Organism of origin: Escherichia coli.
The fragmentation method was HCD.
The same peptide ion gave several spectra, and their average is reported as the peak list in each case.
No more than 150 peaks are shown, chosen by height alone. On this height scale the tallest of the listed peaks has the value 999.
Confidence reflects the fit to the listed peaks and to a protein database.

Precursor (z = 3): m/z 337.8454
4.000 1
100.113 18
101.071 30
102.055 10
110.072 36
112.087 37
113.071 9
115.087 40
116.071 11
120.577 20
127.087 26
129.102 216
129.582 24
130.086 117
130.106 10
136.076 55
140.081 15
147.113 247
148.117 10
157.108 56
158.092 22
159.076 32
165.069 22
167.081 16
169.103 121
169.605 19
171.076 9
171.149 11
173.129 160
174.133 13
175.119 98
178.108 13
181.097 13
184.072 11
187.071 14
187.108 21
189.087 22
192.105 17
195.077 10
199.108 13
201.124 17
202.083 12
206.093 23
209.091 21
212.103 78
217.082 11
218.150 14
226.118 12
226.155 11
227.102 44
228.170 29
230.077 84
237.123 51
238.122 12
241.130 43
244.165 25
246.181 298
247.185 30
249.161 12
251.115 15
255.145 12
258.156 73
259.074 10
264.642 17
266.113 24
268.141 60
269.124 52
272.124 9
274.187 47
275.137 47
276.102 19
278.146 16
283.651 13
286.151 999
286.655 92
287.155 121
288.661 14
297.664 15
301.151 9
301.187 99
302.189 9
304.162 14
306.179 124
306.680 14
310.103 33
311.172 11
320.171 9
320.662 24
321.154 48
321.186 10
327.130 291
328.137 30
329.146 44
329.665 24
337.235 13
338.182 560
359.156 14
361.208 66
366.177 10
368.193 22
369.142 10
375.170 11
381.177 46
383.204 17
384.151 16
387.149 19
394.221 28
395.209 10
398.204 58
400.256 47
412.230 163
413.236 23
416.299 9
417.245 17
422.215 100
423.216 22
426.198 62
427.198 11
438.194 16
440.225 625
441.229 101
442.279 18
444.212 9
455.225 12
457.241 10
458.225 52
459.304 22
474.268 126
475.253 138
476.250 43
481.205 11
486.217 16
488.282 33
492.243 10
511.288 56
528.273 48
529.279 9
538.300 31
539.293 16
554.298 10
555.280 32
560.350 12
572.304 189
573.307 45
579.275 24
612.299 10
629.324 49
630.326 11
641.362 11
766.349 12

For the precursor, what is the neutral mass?
1010.514 Da [(m/z − 1.00728) × 3].

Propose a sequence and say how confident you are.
{"REPGPNDVK": "99%"}

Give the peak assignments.
102.055 -> imm(E); 112.087 -> imm(R-NH3); 129.102 -> y1-H2O; 130.086 -> y1-NH3; 130.106 -> y1-H2O iso1; 147.113 -> y1; 148.117 -> y1 iso1; 192.105 -> b3^2; 199.108 -> internal EP-CO; 202.083 -> internal ND-CO; 209.091 -> internal EP-H2O; 212.103 -> b4-NH3^2; 227.102 -> internal EP; 228.170 -> y2-H2O; 230.077 -> internal ND; 246.181 -> y2; 247.185 -> y2 iso1; 258.156 -> a2; 268.141 -> b2-H2O; 269.124 -> b2-NH3; 278.146 -> y5-NH3^2; 286.151 -> b2; 287.155 -> b2 iso1; 327.130 -> internal PND; 328.137 -> internal PND iso1; 329.146 -> internal NDV; 361.208 -> y3; 366.177 -> b3-NH3; 381.177 -> internal EPGP; 383.204 -> b3; 384.151 -> internal GPND; 412.230 -> a4; 413.236 -> a4 iso1; 422.215 -> b4-H2O; 423.216 -> b4-H2O iso1; 426.198 -> internal PNDV; 427.198 -> internal PNDV iso1; 440.225 -> b4; 441.229 -> b4 iso1; 457.241 -> y4-H2O; 458.225 -> y4-NH3; 475.253 -> y4; 476.250 -> y4 iso1; 481.205 -> internal PGPND; 554.298 -> y5-H2O; 555.280 -> y5-NH3; 572.304 -> y5; 573.307 -> y5 iso1; 612.299 -> y6-NH3; 629.324 -> y6; 630.326 -> y6 iso1; 766.349 -> b7

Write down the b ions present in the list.
b2, b3, b4 and b7.

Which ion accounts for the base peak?
m/z 286.151 = b2; the first 2 residues (RE), charge 1+.

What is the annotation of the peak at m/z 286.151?
m/z 286.151, ion b2, the first 2 residues (RE), charge 1+.